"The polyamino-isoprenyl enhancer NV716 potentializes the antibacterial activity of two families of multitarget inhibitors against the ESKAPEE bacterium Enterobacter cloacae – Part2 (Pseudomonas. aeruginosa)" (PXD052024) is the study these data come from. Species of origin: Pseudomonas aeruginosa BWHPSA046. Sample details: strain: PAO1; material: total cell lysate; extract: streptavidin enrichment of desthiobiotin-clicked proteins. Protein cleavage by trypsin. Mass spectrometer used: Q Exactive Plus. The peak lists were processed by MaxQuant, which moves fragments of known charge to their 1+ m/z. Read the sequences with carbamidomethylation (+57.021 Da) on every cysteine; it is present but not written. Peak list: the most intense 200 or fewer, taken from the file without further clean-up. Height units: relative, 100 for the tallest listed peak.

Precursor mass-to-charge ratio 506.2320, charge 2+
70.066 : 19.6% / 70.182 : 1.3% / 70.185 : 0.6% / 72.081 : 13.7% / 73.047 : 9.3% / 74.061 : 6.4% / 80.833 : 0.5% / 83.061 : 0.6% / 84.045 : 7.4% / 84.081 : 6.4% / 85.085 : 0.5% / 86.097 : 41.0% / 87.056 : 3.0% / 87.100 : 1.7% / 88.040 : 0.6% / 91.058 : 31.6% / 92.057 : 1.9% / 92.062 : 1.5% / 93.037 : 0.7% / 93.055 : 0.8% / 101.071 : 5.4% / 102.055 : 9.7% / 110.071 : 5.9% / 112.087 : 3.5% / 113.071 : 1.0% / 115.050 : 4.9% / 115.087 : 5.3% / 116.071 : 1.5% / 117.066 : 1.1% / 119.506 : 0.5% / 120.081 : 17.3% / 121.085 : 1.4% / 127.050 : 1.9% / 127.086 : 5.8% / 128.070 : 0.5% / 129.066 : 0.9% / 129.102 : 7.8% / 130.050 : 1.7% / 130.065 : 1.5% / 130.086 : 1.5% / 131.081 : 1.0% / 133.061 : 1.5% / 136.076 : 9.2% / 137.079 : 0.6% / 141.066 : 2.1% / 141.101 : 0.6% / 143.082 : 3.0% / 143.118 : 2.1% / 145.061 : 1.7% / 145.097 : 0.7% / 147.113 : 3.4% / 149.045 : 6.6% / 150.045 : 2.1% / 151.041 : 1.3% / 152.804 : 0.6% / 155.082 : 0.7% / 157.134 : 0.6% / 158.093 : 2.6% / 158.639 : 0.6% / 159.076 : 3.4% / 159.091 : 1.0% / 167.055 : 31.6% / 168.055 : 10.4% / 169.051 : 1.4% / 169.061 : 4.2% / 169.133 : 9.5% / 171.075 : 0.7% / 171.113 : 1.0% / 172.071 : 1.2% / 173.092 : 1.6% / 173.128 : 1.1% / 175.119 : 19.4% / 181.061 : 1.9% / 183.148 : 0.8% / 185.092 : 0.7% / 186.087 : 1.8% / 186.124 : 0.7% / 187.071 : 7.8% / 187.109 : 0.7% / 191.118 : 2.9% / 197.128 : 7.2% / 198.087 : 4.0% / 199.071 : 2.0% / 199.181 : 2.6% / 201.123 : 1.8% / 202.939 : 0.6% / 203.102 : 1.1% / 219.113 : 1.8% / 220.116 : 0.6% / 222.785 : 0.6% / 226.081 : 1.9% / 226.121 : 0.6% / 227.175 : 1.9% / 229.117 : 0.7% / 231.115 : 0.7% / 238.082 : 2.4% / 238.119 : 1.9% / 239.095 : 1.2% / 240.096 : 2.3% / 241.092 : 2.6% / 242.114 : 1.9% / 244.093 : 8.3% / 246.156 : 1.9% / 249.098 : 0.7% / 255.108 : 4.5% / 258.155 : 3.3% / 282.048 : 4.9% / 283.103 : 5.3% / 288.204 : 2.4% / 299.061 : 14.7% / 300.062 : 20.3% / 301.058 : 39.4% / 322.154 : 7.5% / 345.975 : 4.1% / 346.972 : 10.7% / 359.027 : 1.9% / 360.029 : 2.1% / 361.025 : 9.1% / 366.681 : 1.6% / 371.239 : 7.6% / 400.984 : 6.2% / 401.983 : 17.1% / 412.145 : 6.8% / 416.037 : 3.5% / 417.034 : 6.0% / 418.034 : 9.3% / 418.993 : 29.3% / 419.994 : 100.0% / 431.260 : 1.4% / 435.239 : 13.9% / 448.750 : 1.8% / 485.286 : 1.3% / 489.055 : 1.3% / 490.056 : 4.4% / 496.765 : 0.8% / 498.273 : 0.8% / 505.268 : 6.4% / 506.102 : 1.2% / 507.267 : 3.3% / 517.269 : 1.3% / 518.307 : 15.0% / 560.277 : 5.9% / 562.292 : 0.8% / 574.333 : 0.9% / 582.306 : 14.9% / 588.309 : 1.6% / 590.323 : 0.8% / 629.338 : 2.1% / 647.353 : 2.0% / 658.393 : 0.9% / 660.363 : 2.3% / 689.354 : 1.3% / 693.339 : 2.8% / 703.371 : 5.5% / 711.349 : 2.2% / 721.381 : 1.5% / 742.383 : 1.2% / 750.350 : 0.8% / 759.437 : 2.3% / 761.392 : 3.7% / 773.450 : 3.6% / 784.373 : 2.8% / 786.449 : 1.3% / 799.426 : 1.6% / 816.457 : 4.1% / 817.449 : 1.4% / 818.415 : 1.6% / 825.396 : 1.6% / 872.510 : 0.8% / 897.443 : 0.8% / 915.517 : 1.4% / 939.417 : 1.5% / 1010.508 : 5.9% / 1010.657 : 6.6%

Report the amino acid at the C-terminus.
Residue: arginine (R).

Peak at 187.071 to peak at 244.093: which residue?
Subtraction gives 57.022, which matches the residue mass of glycine (G) (57.021).

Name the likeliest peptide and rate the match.
- EGGGEFLM[+15.9949]R (confidence 99%)

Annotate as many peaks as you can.
immonium L/I (86.097) | y1 (175.119) | immonium F (120.081) | y4-CH4SO (518.307) | y4 (582.306) | y3 (435.239) | a1 (102.055) | b3 (244.093) | b2 (187.071) | y3-CH4SO (371.239) | y2 (322.154) | immonium E-H2O (84.045) | b5-H2O (412.145) | b4-H2O (283.103) | b2-H2O (169.061) | y7-CH4SO (761.392) | immonium R-NH3 (112.087) | a2 (159.076) | y2-CH4SO (258.155) | y5-H2O (693.339) | y1-NH3 (158.093) | y5 (711.349) | y5-CH4SO (647.353) | b3-H2O (226.081) | immonium L/I isotope (87.100) | y7 (825.396) | y8-CH4SO (818.415) | immonium F isotope (121.085) | int(GGG) (172.071)

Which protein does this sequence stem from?
Anthraniloyl-CoA anthraniloyltransferase (pqsD, P20582), residues 214 to 222.